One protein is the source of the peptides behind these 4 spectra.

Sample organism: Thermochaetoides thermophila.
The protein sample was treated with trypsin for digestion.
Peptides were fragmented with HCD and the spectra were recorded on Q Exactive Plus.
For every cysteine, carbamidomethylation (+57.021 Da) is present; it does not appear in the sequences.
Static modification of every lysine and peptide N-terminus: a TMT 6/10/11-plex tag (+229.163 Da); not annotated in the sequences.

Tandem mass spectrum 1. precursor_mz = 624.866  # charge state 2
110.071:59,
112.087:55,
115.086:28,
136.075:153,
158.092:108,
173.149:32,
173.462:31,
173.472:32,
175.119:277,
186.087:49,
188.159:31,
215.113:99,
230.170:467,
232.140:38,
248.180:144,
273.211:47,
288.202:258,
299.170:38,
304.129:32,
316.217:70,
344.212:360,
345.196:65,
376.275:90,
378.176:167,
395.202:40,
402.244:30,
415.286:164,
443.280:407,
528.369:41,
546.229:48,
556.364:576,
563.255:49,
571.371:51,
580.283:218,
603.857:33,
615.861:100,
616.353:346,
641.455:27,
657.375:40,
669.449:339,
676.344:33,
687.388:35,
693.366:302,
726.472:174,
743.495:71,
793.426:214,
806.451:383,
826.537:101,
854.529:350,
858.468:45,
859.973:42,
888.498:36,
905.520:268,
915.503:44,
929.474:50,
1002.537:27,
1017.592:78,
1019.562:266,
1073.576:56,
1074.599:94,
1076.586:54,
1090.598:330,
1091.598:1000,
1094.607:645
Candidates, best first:
- NVIIGQYGR | 99%
Peak annotations:
| m/z | ion |
|---|---|
| 556.364 | b3 |
| 230.170 | cleaved tag |
| 443.280 | b2 |
| 806.451 | y7 |
| 344.212 | b1 |
| 854.529 | b6 |
| 616.353 | parent-NH3(2+) |
| 669.449 | b4 |
| 693.366 | y6 |
| 175.119 | y1 |
| 905.520 | y8 |
| 580.283 | y5 |
| 726.472 | b5 |
| 378.176 | y3-NH3 |
| 415.286 | a2 |
| 136.075 | Imm-Y |
| 158.092 | y1-NH3 |
| 826.537 | a6 |
| 615.861 | parent-H2O(2+) |
| 215.113 | y2-NH3 |
| 1017.592 | b7 |
| 316.217 | a1 |
| 112.087 | Imm-R-NH3 |
| 563.255 | y5-NH3 |
| 186.087 | GQ internal |
| 528.369 | a3 |
| 395.202 | y3 |
| 232.140 | y2 |
| 299.170 | IGQ internal |
| 888.498 | y8-NH3 |
| 676.344 | y6-NH3 |
| 641.455 | a4 |

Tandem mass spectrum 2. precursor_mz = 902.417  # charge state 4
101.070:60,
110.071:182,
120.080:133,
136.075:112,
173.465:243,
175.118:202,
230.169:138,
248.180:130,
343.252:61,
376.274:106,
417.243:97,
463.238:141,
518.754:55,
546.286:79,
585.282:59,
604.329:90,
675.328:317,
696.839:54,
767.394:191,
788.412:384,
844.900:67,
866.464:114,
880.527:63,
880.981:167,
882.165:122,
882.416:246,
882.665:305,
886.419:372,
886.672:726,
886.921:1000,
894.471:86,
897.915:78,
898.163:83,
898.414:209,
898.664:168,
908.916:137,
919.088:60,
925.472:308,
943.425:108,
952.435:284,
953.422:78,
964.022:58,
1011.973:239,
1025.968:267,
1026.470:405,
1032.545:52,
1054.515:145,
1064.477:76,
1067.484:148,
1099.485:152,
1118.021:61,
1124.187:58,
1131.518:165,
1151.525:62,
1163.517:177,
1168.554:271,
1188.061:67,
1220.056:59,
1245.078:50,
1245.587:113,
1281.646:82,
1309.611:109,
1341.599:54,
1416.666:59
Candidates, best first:
- LCTYVSGQYDRDESFM(+15.99)QLNEHLEELER | 99%
Peak annotations:
| m/z | ion |
|---|---|
| 886.921 | y14-H2O(2+) |
| 886.672 | parent-CH4SO(4+)+i |
| 1026.470 | b15(2+)+i |
| 788.412 | y6 |
| 886.419 | parent-CH4SO(4+) |
| 675.328 | y5 |
| 925.472 | y7 |
| 952.435 | b14(2+) |
| 1168.554 | y9 |
| 1025.968 | b15(2+) |
| 898.414 | parent-NH3(4+)+i |
| 175.118 | y1 |
| 767.394 | b4 |
| 110.071 | Imm-H |
| 1163.517 | b17(2+) |
| 898.664 | parent-NH3(4+)+2i |
| 1099.485 | b16(2+) |
| 1054.515 | y8 |
| 463.238 | y7(2+) |
| 230.169 | cleaved tag |
| 908.916 | b13(2+) |
| 120.080 | Imm-F |
| 866.464 | b5 |
| 136.075 | Imm-Y |
| 943.425 | b14-H2O(2+) |
| 417.243 | y3 |
| 604.329 | b3 |
| 898.163 | parent-NH3(4+) |
| 1281.646 | y10 |
| 546.286 | y4 |
| 897.915 | parent-H2O(4+) |
| 1151.525 | y9-NH3 |
| 343.252 | b1 |
| 101.070 | Imm-Q |
| 1416.666 | b10 |
| 1220.056 | b18(2+) |
| 518.754 | y8-H2O(2+) |
| 696.839 | y11-NH3(2+) |
| 1341.599 | b20(2+) |

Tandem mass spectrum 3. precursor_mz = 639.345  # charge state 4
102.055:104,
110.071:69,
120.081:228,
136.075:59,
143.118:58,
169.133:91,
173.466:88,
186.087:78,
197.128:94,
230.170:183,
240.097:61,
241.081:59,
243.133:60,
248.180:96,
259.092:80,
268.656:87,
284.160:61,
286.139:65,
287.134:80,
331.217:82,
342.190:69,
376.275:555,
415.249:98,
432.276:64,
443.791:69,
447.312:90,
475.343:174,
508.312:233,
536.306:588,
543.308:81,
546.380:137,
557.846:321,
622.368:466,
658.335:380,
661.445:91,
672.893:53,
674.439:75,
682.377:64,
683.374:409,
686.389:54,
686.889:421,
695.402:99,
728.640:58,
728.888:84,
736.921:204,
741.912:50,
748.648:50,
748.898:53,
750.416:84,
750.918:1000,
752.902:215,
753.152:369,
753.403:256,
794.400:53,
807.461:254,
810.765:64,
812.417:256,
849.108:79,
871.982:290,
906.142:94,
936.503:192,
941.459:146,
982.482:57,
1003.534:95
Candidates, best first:
- TPTKEVEEQLEEFCK | 99%
Peak annotations:
| m/z | ion |
|---|---|
| 750.918 | b9(2+) |
| 536.306 | y2 |
| 376.275 | y1 |
| 622.368 | b7(2+) |
| 686.889 | b8(2+) |
| 683.374 | y3 |
| 557.846 | b6(2+) |
| 871.982 | b11(2+) |
| 812.417 | y4 |
| 807.461 | b10(2+) |
| 508.312 | b5(2+) |
| 120.081 | Imm-F |
| 936.503 | b12(2+) |
| 230.170 | cleaved tag |
| 941.459 | y5 |
| 102.055 | Imm-E |
| 268.656 | y2(2+) |
| 331.217 | b1 |
| 259.092 | EE internal |
| 443.791 | b4(2+) |
| 342.190 | y3(2+) |
| 243.133 | LE internal |
| 241.081 | EE-H2O internal |
| 794.400 | y4-H2O |
| 741.912 | b9-H2O(2+) |

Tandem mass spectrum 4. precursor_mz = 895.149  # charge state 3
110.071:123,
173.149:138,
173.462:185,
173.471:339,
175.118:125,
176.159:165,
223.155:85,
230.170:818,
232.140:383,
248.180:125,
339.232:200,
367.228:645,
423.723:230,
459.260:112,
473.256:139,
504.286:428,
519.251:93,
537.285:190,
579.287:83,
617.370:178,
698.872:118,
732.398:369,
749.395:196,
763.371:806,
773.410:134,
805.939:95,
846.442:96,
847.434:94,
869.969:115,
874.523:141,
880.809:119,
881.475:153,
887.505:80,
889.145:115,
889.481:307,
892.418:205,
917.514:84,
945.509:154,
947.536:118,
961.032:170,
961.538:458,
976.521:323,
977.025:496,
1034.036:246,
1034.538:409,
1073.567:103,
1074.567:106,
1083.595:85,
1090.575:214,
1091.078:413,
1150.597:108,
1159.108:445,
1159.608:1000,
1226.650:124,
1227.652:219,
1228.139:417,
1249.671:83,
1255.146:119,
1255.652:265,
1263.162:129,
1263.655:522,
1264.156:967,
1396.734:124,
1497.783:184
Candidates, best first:
- HHIDNVQITFKEPFGTEGR | 99%
Peak annotations:
| m/z | ion |
|---|---|
| 1159.608 | y18(2+)+i |
| 230.170 | cleaved tag |
| 763.371 | y7 |
| 367.228 | b1 |
| 977.025 | y15(2+)+i |
| 1159.108 | y18(2+) |
| 504.286 | b2 |
| 1091.078 | y17(2+)+i |
| 1034.538 | y16(2+)+i |
| 232.140 | y2 |
| 732.398 | b4 |
| 976.521 | y15(2+) |
| 889.481 | parent-H2O(3+)+i |
| 1034.036 | y16(2+) |
| 423.723 | b5(2+) |
| 1090.575 | y17(2+) |
| 892.418 | y8 |
| 339.232 | a1 |
| 749.395 | y11(2+) |
| 537.285 | b7(2+) |
| 1497.783 | y11 |
| 617.370 | b3 |
| 961.032 | b12(2+) |
| 945.509 | b6 |
| 473.256 | b6(2+) |
| 175.118 | y1 |
| 1226.650 | b17(2+) |
| 1396.734 | y10 |
| 110.071 | Imm-H |
| 698.872 | y10(2+) |
| 869.969 | y13(2+) |
| 889.145 | parent-H2O(3+) |
| 1150.597 | y18-NH3(2+) |
| 1074.567 | b7+i |
| 1073.567 | b7 |
| 846.442 | b5 |
| 805.939 | y12(2+) |
| 519.251 | y5 |
| 917.514 | a6 |
| 1249.671 | y9 |
| 887.505 | b11-H2O(2+) |

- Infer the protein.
  Glucose-6-phosphate 1-dehydrogenase (CTHT_0057650, G0SCL4, Chaetomium thermophilum).

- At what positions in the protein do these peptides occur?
  TPTKEVEEQLEEFCK (75-89), LCTYVSGQYDRDESFMQLNEHLEELER (90-116), HHIDNVQITFKEPFGTEGR (215-233), NVIIGQYGR (289-297).

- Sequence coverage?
  70 out of 576 residues (12%).